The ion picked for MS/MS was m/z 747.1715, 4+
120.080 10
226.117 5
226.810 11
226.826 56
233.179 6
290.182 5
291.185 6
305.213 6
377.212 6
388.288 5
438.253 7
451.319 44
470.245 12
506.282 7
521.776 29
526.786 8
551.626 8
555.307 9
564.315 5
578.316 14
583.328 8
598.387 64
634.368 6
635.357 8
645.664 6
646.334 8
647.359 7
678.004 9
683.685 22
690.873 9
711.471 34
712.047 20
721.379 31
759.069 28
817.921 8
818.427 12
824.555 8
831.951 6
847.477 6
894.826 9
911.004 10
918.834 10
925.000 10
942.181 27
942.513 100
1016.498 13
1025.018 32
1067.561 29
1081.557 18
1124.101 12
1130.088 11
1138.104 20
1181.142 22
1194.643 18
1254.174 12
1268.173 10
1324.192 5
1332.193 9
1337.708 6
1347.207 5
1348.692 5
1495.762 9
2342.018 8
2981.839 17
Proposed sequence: [TMTpro]-RYEGEIIQSDRPGENILLFK[TMTpro] [99%]
Formula: C122[13C]14H219N31[15N]4O39; Calculated mass: 2984.6581 Da; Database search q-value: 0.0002
Annotation: 120.08 Imm-F, 291.19 y2-NH3++, 305.21 intact tag, 377.21 b3++, 451.32 y1, 470.25 b5++, 526.79 b6++, 583.33 b7++, 598.39 y2, 645.66 b14+++, 647.36 b8++, 683.69 b15+++, 690.87 b9++, 711.47 y3, 721.38 b16+++, 759.07 b17+++, 817.92 b11-NH3++, 818.43 b11-NH3++ iso1, 824.56 y4, 911.00 y13++, 1016.50 b15-NH3++, 1025.02 b15++, 1081.56 b16++, 1138.10 b17++, 1194.64 b18++, 1254.17 y19-H2O++, 1268.17 b19++, 1495.76 b10

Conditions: The sample was digested using trypsin. Acquisition instrument: Orbitrap Fusion Lumos.